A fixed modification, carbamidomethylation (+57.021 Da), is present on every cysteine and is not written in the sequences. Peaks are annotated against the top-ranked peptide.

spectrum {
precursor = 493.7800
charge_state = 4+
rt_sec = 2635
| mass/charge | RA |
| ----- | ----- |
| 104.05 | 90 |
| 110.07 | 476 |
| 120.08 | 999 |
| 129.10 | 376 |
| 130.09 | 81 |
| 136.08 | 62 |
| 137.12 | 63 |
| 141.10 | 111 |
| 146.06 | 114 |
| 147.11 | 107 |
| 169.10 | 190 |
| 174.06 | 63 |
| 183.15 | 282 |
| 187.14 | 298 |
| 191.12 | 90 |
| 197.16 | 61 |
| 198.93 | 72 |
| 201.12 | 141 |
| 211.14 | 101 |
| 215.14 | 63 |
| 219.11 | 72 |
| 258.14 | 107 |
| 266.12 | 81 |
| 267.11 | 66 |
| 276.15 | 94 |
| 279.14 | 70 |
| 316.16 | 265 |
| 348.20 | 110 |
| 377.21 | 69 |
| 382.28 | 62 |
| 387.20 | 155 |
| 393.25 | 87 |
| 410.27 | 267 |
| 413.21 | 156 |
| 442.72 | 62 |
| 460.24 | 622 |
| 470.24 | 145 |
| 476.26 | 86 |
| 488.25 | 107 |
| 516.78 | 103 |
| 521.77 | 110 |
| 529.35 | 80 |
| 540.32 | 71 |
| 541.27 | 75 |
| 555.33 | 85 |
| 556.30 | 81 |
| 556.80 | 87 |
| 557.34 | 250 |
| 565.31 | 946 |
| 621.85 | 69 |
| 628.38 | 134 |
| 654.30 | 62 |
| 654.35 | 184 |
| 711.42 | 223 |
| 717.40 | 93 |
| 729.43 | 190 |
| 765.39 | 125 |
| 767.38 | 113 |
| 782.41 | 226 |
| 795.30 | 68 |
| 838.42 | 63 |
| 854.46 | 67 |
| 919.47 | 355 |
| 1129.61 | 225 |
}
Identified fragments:
y1 +K	147.11
y2 +E	276.15
y3 +H	413.21
y4 +Q	541.27
y5 +L	654.35
y6 +Q	782.41
y7 +H	919.47
y7^2+	460.24
y8^2+ +I	516.78
y9 +P	1129.61
y9^2+	565.31
y9^3+	377.21
y10^2+ +I	621.85
b4	410.27
b5 +F	557.34
b6 +A	628.38
b7 +T	729.43
y1-H2O	129.10
y1-NH3	130.09
y2-H2O	258.14
y6-NH3	765.39
y9-H2O^2+	556.30
y9-NH3^2+	556.80
b4-NH3	393.25
b5-NH3	540.32
b7-H2O	711.42
a4	382.28
a5	529.35
internal PA-CO	141.10
internal PA	169.10
internal LP-CO	183.15
internal TI-CO	187.14
internal AF-CO	191.12
internal LP	211.14
internal TI	215.14
internal AF	219.11
internal HQ	266.12
internal HE	267.11
internal PAF	316.16
internal PIH	348.20
internal PAFA	387.20
internal PIHQ	476.26
internal PAFAT	488.25
internal PIHQLQ	717.40
immonium H	110.07
immonium F	120.08
Shortlist:
1. KLPAFATIPIHQLQHEK picked at isotope +1 (highly likely, 90%)
PTMs: none; Formula: C92H147N25O23; Source protein: E3 ubiquitin-protein ligase ZNF598 (ZNF598, Q86UK7); Protein positions: 80-96; Neutral mass: 1971.091 Da (M+1 peak); Residues whose order the peaks leave open: K1-A4

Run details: In terms of species, the sample is from Homo sapiens. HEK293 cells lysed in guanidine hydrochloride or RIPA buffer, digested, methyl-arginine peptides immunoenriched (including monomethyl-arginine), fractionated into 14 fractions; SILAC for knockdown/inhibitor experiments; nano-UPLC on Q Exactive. The sample: strain: HEK293; material: cells; extract: total proteome; method: SILAC labelling; fraction: 10. Digestion: trypsin. Spectra were acquired by HCD fragmentation.